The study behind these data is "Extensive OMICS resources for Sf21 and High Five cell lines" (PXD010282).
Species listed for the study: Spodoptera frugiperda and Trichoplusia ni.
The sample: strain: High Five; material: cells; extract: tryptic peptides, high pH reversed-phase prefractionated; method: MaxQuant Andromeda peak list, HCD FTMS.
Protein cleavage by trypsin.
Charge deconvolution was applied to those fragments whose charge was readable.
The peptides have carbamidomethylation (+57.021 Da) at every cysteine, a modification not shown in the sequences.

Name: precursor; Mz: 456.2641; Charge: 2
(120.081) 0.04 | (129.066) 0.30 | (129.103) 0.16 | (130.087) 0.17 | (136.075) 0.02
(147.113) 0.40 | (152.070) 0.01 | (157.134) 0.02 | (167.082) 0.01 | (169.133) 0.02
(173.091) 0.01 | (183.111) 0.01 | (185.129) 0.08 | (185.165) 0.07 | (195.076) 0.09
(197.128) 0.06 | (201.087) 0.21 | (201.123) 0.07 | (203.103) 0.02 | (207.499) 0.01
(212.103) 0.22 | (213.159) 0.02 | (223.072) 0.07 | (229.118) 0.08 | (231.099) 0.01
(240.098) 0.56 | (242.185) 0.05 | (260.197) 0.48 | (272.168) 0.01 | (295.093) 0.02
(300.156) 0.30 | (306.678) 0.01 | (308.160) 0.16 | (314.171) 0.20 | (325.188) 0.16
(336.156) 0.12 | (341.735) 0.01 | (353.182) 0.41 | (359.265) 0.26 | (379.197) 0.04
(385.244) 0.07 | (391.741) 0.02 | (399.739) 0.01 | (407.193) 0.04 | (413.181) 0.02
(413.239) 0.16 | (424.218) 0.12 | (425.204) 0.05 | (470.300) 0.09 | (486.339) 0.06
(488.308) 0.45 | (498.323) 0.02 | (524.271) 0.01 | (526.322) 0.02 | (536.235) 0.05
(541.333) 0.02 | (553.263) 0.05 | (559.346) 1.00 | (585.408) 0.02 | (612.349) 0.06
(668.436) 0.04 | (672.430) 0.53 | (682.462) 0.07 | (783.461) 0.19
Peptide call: (pyro)-EQLAEVIK - 75%; something unlisted - 25%
Marked peaks: y_1-H2O 129.103 | y_1-NH3 130.087 | y_1 147.113 | internal-LA-CO 157.134 | internal-AE-CO 173.091 | internal-LA 185.129 | internal-VI-CO 185.165 | internal-AE 201.087 | internal-EV-CO 201.123 | a_2 212.103 | internal-VI 213.159 | b_2-NH3 223.072 | internal-EV 229.118 | b_2 240.098 | y_2-H2O 242.185 | y_2 260.197 | internal-AEV 300.156 | internal-LAE 314.171 | a_3 325.188 | b_3-NH3 336.156 | b_3 353.182 | y_3 359.265 | y_7-H2O^2+ 391.741 | b_4-NH3 407.193 | internal-LAEV 413.239 | b_4 424.218 | y_4-H2O 470.300 | y_4 488.308 | b_5-NH3 536.235 | y_5-H2O 541.333 | b_5 553.263 | y_5 559.346 | y_6 672.430 | y_7-NH3 783.461